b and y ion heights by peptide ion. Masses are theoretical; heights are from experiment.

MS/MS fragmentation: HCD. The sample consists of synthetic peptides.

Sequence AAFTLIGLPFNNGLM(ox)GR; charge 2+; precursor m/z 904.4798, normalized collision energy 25
232.1404 3 y2+
290.1499 2 b3+
379.1758 2 y3+
391.1976 9 b4+
504.2816 24 b5+
511.2478 4 y9++
549.2814 3 y5+
617.3657 12 b6+
652.8427 3 y12++
663.3243 3 y6+
674.3872 19 b7+
777.3672 4 y7+
787.4713 13 b8+
924.4356 2 y8+
1021.4884 100 y9+
1134.5724 12 y10+
1191.5939 50 y11+
1304.6780 18 y12+
1417.7621 2 y13+

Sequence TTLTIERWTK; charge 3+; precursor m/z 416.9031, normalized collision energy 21
147.1128 2 y1+
203.1026 15 b2+
248.1605 1 y2+
295.6741 1 y4++
316.1867 1 b3+
360.1954 1 y5++
408.2347 2 b7++
416.7374 12 y6++
417.2344 17 b4+
434.2398 1 y3+
467.2613 23 y7++
523.8033 100 y8++
574.3271 31 y9++
590.3409 1 y4+
719.3835 2 y5+
815.4622 1 b7+
832.4676 3 y6+
933.5153 2 y7+
1001.5414 1 b8+

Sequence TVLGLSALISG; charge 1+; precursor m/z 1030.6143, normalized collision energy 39
163.0713 3 y2+
201.1234 100 b2+
276.1554 3 y3+
314.2074 25 b3+
371.2289 58 b4+
484.3130 9 b5+
571.3450 3 b6+
642.3821 7 b7+
755.4662 2 b8+

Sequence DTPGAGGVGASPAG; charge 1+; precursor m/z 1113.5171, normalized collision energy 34
147.0764 4 y2+
217.0819 4 b2+
244.1292 100 y3+
331.1612 32 y4+
371.1561 9 b4+
442.1932 8 b5+
459.2198 2 y6+
499.2147 5 b6+
556.2361 15 b7+
558.2882 6 y7+
615.3097 4 y8+
655.3046 16 b8+
672.3311 4 y9+
712.3260 10 b9+
783.3632 12 b10+
870.3952 6 b11+
897.4424 33 y12+

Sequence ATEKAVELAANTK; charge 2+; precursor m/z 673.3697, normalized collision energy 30
147.1128 15 y1+
173.0921 13 b2+
248.1605 28 y2+
302.1347 8 b3+
362.2034 28 y3+
421.7346 3 b8++
430.2296 20 b4+
433.2405 31 y4+
457.2531 8 b9++
492.7717 3 b10++
501.2667 48 b5+
504.2776 32 y5+
522.8060 54 y10++
549.7931 1 b11++
587.3273 29 y11++
600.3351 32 b6+
617.3617 34 y6+
637.8512 23 y12++
729.3777 15 b7+
746.4043 59 y7+
842.4618 12 b8+
845.4727 70 y8+
913.4989 12 b9+
916.5098 100 y9+
984.5360 9 b10+
1044.6047 17 y10+
1098.5790 5 b11+
1173.6473 9 y11+
1199.6266 3 b12+

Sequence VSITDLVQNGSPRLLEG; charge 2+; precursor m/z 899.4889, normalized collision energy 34
187.1077 14 b2+
300.1918 5 b3+
401.2395 15 b4+
516.2664 15 b5+
629.3505 10 b6+
684.4039 50 y6+
771.4359 16 y7+
828.4574 49 y8+
942.5003 57 y9+
1070.5588 100 y10+
1169.6273 68 y11+
1282.7114 24 y12+
1397.7383 29 y13+
1498.7860 28 y14+

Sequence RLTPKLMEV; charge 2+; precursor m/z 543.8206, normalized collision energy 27
118.0863 13 y1+
247.1288 28 y2+
355.2396 57 b6++
371.2401 47 b3+
378.1693 35 y3+
420.7598 38 b7++
485.2811 100 b8++
596.3879 48 b5+
709.4719 70 b6+
716.4011 8 y6+
840.5124 68 b7+

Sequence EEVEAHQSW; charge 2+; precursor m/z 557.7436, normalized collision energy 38
205.0972 95 y1+
259.0925 100 b2+
292.1292 34 y2+
358.1609 8 b3+
379.1668 3 y6++
420.1878 28 y3+
487.2035 2 b4+
557.2466 62 y4+
558.2406 16 b5+
628.2838 43 y5+
695.2995 12 b6+
757.3264 43 y6+
823.3581 3 b7+
856.3948 28 y7+
910.3901 2 b8+

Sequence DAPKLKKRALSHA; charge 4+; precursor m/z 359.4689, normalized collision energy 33
187.0713 12 b2+
227.1139 15 y2+
313.2029 10 b8+++
314.1459 8 y3+
384.5839 7 y10+++
391.7352 5 y7++
416.9348 100 y11+++
440.6139 9 y12+++
455.7827 18 y8++
512.3247 73 y9++
576.3722 50 y10++
624.8986 5 y11++
782.4631 8 y7+
910.5581 7 y8+

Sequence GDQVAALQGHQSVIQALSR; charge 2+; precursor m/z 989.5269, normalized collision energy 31
173.0557 6 b2+
175.1190 10 y1+
262.1510 14 y2+
301.1143 52 b3+
375.2350 11 y3+
400.1827 23 b4+
446.2722 19 y4+
471.2198 21 b5+
542.2569 30 b6+
569.8200 7 y10++
574.3307 26 y5+
598.3307 6 y11++
655.3409 19 b7+
662.3600 9 y12++
687.4148 24 y6+
718.9020 20 y13++
754.4206 29 y14++
766.8944 1 b15++
783.3995 5 b8+
786.4832 10 y7+
789.9391 34 y15++
802.4130 1 b16++
839.4734 12 y16++
840.4210 4 b9+
873.5153 38 y8+
903.5027 14 y17++
961.0161 1 y18++
977.4799 10 b10+
1001.5738 39 y9+
1105.5385 12 b11+
1138.6327 35 y10+
1192.5706 5 b12+
1195.6542 100 y11+
1291.6389 6 b13+
1323.7128 69 y12+
1404.7230 8 b14+
1436.7969 37 y13+
1507.8340 34 y14+
1532.7816 5 b15+
1578.8711 30 y15+
1603.8187 4 b16+
1677.9395 4 y16+
1716.9027 3 b17+

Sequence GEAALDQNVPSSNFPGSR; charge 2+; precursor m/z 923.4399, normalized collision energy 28
175.1190 1 y1+
187.0713 1 b2+
258.1085 7 b3+
262.1510 1 y2+
319.1725 2 y3+
329.1456 7 b4+
416.2252 20 y4+
442.2296 4 b5+
474.7303 1 y9++
557.2566 3 b6+
563.2936 4 y5+
645.3153 1 y12++
677.3365 2 y6+
685.3151 2 b7+
764.3686 3 y7+
799.3581 3 b8+
830.4079 1 y16++
851.4006 3 y8+
898.4265 16 b9+
948.4534 100 y9+
1047.5217 10 y10+
1161.5647 9 y11+
1283.5862 1 b13+
1289.6233 6 y12+
1404.6503 9 y13+
1430.6547 2 b14+
1517.7343 2 y14+

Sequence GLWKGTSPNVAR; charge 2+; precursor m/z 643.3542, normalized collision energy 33
171.1128 3 b2+
175.1190 6 y1+
246.1561 2 y2+
345.2245 1 y3+
357.1921 5 b3+
465.2618 23 y9++
485.2871 1 b4+
542.3085 2 b5+
556.3202 10 y5+
558.3015 13 y10++
643.3522 89 y6+
643.3562 89 b6+
730.3882 1 b7+
744.3999 12 y7+
801.4213 100 y8+
929.5163 26 y9+
941.4839 1 b9+
1115.5956 4 y10+